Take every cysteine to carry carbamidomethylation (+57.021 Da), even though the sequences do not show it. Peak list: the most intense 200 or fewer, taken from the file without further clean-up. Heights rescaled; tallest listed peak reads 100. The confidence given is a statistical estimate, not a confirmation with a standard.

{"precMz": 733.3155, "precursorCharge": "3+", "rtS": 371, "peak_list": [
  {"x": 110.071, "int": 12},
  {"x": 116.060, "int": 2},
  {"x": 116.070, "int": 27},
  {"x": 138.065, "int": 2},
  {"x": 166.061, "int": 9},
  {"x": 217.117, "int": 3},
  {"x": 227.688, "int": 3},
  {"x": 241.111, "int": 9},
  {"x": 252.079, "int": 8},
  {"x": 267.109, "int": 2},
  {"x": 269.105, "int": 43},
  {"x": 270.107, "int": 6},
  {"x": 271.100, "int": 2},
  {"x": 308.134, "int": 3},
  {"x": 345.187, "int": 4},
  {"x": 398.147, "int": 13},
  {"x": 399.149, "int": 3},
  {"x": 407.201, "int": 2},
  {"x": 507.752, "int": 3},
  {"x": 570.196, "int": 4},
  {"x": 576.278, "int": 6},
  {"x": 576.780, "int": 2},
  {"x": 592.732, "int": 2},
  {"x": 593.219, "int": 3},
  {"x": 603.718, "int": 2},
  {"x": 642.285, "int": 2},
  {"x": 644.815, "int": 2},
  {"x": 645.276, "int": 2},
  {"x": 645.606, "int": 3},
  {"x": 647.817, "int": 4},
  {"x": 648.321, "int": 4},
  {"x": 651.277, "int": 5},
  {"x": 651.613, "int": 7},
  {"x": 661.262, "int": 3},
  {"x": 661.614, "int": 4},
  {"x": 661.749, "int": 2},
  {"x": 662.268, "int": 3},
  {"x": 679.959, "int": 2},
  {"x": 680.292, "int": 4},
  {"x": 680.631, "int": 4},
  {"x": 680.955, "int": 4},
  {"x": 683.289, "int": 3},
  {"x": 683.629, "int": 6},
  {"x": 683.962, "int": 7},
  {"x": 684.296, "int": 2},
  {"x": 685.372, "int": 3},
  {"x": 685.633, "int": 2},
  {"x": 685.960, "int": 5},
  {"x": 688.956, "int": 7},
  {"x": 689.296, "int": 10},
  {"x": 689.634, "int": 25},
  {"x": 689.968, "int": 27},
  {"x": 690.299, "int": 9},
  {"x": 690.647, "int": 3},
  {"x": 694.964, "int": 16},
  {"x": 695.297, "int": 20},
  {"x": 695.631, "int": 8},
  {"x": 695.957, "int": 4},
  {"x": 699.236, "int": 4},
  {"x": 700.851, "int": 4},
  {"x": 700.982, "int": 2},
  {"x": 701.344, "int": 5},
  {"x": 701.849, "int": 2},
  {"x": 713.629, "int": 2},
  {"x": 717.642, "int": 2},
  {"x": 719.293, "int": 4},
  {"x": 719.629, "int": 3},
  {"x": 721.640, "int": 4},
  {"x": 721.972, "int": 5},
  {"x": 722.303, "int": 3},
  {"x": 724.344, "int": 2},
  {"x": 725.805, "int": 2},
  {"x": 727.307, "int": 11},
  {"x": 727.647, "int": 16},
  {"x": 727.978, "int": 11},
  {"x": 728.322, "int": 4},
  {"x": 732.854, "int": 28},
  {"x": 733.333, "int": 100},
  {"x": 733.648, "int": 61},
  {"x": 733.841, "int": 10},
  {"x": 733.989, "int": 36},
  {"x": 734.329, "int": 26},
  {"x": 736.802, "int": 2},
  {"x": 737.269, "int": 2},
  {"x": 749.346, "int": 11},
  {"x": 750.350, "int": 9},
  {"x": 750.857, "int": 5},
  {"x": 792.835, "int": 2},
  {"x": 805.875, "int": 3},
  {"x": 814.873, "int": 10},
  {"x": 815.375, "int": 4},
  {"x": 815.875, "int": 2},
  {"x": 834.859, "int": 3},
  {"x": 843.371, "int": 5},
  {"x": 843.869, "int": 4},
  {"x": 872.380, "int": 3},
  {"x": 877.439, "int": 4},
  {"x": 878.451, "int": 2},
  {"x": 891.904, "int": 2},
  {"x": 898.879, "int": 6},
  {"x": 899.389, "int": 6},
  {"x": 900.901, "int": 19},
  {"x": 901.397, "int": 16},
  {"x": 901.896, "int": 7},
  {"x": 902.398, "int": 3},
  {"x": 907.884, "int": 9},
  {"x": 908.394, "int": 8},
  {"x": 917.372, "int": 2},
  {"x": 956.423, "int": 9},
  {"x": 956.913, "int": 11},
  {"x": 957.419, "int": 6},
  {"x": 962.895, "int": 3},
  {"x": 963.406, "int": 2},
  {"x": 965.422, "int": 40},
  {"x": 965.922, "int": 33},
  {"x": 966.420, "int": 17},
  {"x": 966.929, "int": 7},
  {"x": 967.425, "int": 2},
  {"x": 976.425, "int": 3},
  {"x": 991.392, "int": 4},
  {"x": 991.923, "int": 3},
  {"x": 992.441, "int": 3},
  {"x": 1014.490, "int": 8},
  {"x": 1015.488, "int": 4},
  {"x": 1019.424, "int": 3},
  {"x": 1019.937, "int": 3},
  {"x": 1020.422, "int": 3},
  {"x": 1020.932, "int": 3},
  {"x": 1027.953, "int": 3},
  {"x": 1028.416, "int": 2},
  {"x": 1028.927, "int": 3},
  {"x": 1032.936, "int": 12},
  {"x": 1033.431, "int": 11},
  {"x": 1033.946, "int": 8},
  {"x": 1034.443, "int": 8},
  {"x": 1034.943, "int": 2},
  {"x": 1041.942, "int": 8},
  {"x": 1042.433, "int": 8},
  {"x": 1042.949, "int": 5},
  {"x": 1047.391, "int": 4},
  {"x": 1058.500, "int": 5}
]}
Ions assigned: 116.070 y1 | 217.117 y2 | 749.346 y8 | 877.439 y9 | 1014.490 y10 | 507.752 y10++ | 576.278 y11++ | 644.815 y12++ | 814.873 y16++ | 872.380 y17++ | 900.901 y18++ | 965.422 y19++ | 689.634 y20+++ | 269.105 b2 | 398.147 b3 | 570.196 b5 | 699.236 b6 | 1047.391 b10 | 592.732 b11++ | 661.262 b12++ | 962.895 b18++ | 1041.942 b20++ | 805.875 y16-H2O++ | 891.904 y18-H2O++ | 956.423 y19-H2O++ | 1032.936 b20-H2O++ | 241.111 a2 | 727.307 precursor-H2O+++ | 727.647 precursor-NH3+++ | 267.109 int(HE) | 399.149 int(DEGP) | 110.071 imm. H | 270.107 b2 iso1 | 576.780 y11++ iso1 | 689.968 y20+++ iso1 | 690.299 y20+++ iso2 | 727.978 precursor-NH3+++ iso1 | 750.350 y8 iso1 | 815.375 y16++ iso1 | 815.875 y16++ iso2 | 901.397 y18++ iso1 | 901.896 y18++ iso2 | 902.398 y18++ iso3 | 963.406 b18++ iso1 | 965.922 y19++ iso1 | 966.420 y19++ iso2 | 966.929 y19++ iso3 | 1015.488 y10 iso1 | 1033.431 b20-H2O++ iso1
ID: MHEGDEGPGHHHKPGLGEGTP plus a sodium ion in place of a proton (+21.982 Da), site not determined (probable, 90%)

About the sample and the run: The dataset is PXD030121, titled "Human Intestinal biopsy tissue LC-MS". This one is from Homo sapiens. The sample: material: colon biopsy tissue; clinical group: severe ulcerative colitis; treatment: none (no infliximab history). The digest was prepared with trypsin. MS/MS on Orbitrap Exploris 480, fragmentation by HCD.